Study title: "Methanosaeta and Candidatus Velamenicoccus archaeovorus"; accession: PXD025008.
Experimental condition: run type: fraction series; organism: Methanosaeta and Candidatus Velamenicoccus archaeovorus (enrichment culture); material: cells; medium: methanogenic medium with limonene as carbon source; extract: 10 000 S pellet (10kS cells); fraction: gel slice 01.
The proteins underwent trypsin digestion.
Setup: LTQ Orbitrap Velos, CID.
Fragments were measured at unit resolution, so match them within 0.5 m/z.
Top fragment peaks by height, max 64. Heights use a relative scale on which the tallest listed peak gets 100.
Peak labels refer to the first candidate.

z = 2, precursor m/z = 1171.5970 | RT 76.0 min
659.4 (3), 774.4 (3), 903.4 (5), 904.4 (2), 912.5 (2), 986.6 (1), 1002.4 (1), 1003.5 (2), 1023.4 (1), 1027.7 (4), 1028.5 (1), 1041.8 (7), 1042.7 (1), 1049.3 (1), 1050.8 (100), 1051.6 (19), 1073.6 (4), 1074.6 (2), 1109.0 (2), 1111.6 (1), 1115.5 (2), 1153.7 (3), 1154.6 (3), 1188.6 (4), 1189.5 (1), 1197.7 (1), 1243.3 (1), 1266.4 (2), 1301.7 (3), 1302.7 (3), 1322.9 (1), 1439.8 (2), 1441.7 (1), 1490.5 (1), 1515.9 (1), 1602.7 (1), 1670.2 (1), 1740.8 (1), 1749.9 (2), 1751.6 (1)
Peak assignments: 1050.8 y20^2+ | 903.4 y8 | 1073.6 y10 | 1188.6 y11 | 1302.7 y12 iso1 | 1301.7 y12 | 774.4 y7 | 659.4 y6 | 1074.6 y10 iso1 | 1439.8 b14 | 904.4 y8 iso1 | 1189.5 y11 iso1
Sequences that fit: {"LEPGPVFSTILDAVEDAQVEGR": "99%"}
Mods: none; Calculated monoisotopic mass: 2341.1802 Da; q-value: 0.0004; Order not fixed by the main ion series: L1-E2, P3-I10, A13-V14, A17-R22